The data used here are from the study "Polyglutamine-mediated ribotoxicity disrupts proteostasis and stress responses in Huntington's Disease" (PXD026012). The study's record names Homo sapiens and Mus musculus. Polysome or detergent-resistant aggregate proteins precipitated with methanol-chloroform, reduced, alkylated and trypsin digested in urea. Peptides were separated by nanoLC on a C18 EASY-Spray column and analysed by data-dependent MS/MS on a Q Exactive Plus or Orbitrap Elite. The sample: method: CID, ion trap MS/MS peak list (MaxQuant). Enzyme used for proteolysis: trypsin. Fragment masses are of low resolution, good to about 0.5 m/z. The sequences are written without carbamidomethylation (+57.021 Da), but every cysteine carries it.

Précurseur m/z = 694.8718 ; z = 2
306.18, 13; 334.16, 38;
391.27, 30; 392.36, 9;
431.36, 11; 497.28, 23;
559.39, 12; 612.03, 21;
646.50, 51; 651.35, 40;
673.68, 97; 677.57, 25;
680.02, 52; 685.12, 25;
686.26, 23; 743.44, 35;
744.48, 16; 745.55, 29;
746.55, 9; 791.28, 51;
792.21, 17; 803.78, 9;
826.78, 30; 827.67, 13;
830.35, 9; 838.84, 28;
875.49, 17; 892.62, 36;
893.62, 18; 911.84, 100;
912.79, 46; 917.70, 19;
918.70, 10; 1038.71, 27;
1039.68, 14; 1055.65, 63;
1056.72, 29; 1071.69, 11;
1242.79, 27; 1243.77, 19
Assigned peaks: 431.36 [y3+]; 559.39 [y4+]; 646.50 [y5+]; 745.55 [y6+]; 892.62 [y7+]; 1055.65 [y8+]; 334.16 [b2+]; 497.28 [b3+]; 743.44 [b5+]; 830.35 [b6+]; 1071.69 [b8+]; 1242.79 [b9+]; 875.49 [y7-NH3+]; 1038.71 [y8-NH3+]; 306.18 [a2+]; 744.48 [b5+ 13C]; 746.55 [y6+ 13C]; 893.62 [y7+ 13C]; 1039.68 [y8-NH3+ 13C]; 1056.72 [y8+ 13C]; 1243.77 [b9+ 13C]
Call: FWYFVSQLK(carb)K
Est. probability: 0.90
Chemical formula: C70H97N15O15 | Calculated monoisotopic mass: 1387.7289 Da | Mass error: +0.1 ppm | Intensity explained: 44% | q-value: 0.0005 | Observed mass: 1387.729 Da